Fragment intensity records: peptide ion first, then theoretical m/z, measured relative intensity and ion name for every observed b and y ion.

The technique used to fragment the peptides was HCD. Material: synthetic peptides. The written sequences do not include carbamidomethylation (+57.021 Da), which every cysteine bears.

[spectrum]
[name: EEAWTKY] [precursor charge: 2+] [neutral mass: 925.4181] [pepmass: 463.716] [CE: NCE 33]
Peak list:
x=182.081 y=56.0 (y1);
x=259.092 y=25.0 (b2);
x=299.155 y=6.0 (y4++);
x=310.176 y=89.0 (y2);
x=330.130 y=6.0 (b3);
x=334.674 y=4.0 (y5++);
x=399.195 y=5.0 (y6++);
x=411.224 y=100.0 (y3);
x=597.303 y=48.0 (y4);
x=668.340 y=39.0 (y5);
x=797.383 y=3.0 (y6)

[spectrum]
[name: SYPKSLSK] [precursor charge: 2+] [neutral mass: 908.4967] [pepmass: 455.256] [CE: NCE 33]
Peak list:
x=147.113 y=13.0 (y1);
x=234.145 y=15.0 (y2);
x=251.103 y=9.0 (b2);
x=330.208 y=60.0 (y6++);
x=347.229 y=6.0 (y3);
x=411.740 y=6.0 (y7++);
x=434.261 y=31.0 (y4);
x=562.356 y=18.0 (y5);
x=659.409 y=100.0 (y6)

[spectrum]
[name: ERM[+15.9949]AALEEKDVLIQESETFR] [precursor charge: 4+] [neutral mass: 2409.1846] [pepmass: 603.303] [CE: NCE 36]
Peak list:
x=175.119 y=31.0 (y1);
x=252.615 y=1.0 (b4++);
x=286.151 y=5.0 (b2);
x=288.134 y=2.0 (b5++);
x=320.158 y=1.0 (y5++);
x=322.187 y=17.0 (y2);
x=423.235 y=51.0 (y3);
x=504.223 y=9.0 (b4);
x=537.766 y=6.0 (b9++);
x=552.278 y=35.0 (y4);
x=575.261 y=26.0 (b5);
x=595.280 y=79.0 (b10++);
x=620.312 y=3.0 (b16+++);
x=639.310 y=100.0 (y5);
x=644.814 y=52.0 (b11++);
x=688.345 y=40.0 (b6);
x=701.356 y=31.0 (b12++);
x=757.898 y=8.0 (b13++);
x=768.352 y=97.0 (y6);
x=817.387 y=30.0 (b7);
x=896.411 y=44.0 (y7);
x=946.430 y=32.0 (b8);
x=1009.495 y=6.0 (y8);
x=1074.525 y=7.0 (b9);
x=1122.579 y=2.0 (y9);
x=1189.552 y=3.0 (b10)

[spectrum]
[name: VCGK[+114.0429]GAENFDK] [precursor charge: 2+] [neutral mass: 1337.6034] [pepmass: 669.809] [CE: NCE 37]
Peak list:
x=147.113 y=37.0 (y1);
x=260.106 y=26.0 (b2);
x=262.140 y=37.0 (y2);
x=409.208 y=24.0 (y3);
x=523.251 y=37.0 (y4);
x=652.294 y=28.0 (y5);
x=723.331 y=18.0 (y6);
x=780.352 y=100.0 (y7);
x=1022.490 y=17.0 (y8);
x=1079.512 y=53.0 (y9);
x=1239.542 y=11.0 (y10)

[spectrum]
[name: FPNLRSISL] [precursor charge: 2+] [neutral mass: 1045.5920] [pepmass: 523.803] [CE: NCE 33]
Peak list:
x=132.102 y=21.0 (y1);
x=219.134 y=38.0 (y2);
x=245.128 y=10.0 (b2);
x=358.198 y=3.0 (b6++);
x=359.171 y=2.0 (b3);
x=414.740 y=2.0 (b7++);
x=450.269 y=96.0 (y8++);
x=458.256 y=3.0 (b8++);
x=575.351 y=15.0 (y5);
x=628.357 y=3.0 (b5);
x=688.435 y=27.0 (y6);
x=715.389 y=8.0 (b6);
x=802.478 y=100.0 (y7);
x=828.473 y=11.0 (b7);
x=899.531 y=64.0 (y8);
x=915.505 y=8.0 (b8)

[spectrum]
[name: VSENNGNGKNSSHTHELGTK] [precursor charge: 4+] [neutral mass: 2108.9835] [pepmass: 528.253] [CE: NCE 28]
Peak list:
x=147.113 y=2.0 (y1);
x=187.108 y=7.0 (b2);
x=305.182 y=1.0 (y3);
x=418.266 y=2.0 (y4);
x=461.741 y=1.0 (y8++);
x=560.940 y=3.0 (y16+++);
x=598.954 y=14.0 (y17+++);
x=605.794 y=3.0 (y11++);
x=641.968 y=32.0 (y18+++);
x=670.979 y=100.0 (y19+++);
x=684.367 y=3.0 (y6);
x=698.352 y=2.0 (y13++);
x=755.374 y=2.0 (y14++);
x=783.885 y=5.0 (y15++);
x=785.415 y=3.0 (y7);
x=840.906 y=4.0 (y16++);
x=897.927 y=5.0 (y17++)

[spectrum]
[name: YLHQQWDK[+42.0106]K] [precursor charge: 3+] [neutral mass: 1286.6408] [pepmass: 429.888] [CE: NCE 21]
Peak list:
x=147.113 y=5.0 (y1);
x=271.640 y=6.0 (b4++);
x=277.155 y=6.0 (b2);
x=309.666 y=7.0 (y4++);
x=317.218 y=40.0 (y2);
x=335.669 y=9.0 (b5++);
x=373.695 y=2.0 (y5++);
x=414.214 y=14.0 (b3);
x=428.709 y=15.0 (b6++);
x=432.245 y=61.0 (y3);
x=437.725 y=7.0 (y6++);
x=486.222 y=11.0 (b7++);
x=506.254 y=68.0 (y7++);
x=542.272 y=9.0 (b4);
x=562.796 y=100.0 (y8++);
x=618.325 y=44.0 (y4);
x=670.331 y=21.0 (b5);
x=746.383 y=2.0 (y5);
x=874.442 y=6.0 (y6)